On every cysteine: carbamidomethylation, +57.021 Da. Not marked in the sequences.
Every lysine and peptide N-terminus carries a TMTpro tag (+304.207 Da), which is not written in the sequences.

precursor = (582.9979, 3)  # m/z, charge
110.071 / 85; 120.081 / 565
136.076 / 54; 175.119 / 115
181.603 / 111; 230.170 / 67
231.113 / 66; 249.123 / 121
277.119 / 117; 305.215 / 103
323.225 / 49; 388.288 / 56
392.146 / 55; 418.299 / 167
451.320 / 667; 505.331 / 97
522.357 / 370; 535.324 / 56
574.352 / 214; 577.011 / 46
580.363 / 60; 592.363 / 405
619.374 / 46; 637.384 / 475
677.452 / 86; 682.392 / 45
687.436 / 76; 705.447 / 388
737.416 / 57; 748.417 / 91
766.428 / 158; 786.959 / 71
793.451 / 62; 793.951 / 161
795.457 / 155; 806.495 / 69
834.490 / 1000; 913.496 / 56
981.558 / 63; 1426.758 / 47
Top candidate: ISSLEFEDAK [high]
Formula: C66[13C]14H129N13[15N]4O25
Theoretical neutral mass: 1745.9697 Da
Intensity explained: 80%
Backbone bonds with an ion: 9 of 9
From protein: Calpastatin (Cast, P51125)
Location: 603-612
Taxon: Mus musculus
Neutral mass: 1745.972 Da
Cleavage: one end was not made by the enzyme
Order not fixed by the main ion series: none
Fragment assignments: imm F (120.081) | int EF-CO (249.123) | int EF (277.119) | cleaved tag (305.215) | int FED (392.146) | b1 (418.299) | y1 (451.320) | b2 (505.331) | y2 (522.357) | b3-H2O (574.352) | b3 (592.363) | y3-H2O (619.374) | y3 (637.384) | a4 (677.452) | b4-H2O (687.436) | b4 (705.447) | y4-H2O (748.417) | y4 (766.428) | a5 (806.495) | b5 (834.490) | y5 (913.496) | b6 (981.558)

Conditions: The material is from Mus musculus. Sample conditions: multiplex: pooled TMTpro-16plex channels of mixed experimental conditions. Proteins were digested with trypsin. Spectra were acquired by HCD fragmentation; the instrument was Orbitrap Eclipse.